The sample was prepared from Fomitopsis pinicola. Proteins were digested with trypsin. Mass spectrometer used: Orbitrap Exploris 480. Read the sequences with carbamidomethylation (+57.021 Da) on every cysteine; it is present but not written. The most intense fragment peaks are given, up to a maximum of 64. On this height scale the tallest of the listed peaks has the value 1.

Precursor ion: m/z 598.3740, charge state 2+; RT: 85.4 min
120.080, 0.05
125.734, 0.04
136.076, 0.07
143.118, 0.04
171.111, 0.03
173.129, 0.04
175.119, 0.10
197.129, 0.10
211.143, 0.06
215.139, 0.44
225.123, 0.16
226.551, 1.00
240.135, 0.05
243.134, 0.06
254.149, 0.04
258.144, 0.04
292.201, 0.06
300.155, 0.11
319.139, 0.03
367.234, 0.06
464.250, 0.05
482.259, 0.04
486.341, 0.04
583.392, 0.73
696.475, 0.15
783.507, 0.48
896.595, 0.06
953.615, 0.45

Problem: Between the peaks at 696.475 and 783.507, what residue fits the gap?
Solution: For a gap of 87.032, the match is serine (S), with residue mass 87.032.

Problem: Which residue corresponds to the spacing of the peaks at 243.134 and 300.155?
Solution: Delta = 57.021; match: glycine (G) (residue mass 57.021).

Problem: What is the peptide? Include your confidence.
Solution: ELGLSIPLVVR (0.99)

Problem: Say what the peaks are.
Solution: 143.118: internal LG-CO, 171.111: internal LG, 175.119: y(1), 211.143: internal IP, 215.139: a(2), 225.123: b(2)-H2O, 240.135: internal GLS-H2O, 243.134: b(2), 258.144: internal GLS, 292.201: y(5)^2+, 300.155: b(3), 482.259: b(5)-H2O, 486.341: y(4), 583.392: y(5), 696.475: y(6), 783.507: y(7), 896.595: y(8), 953.615: y(9)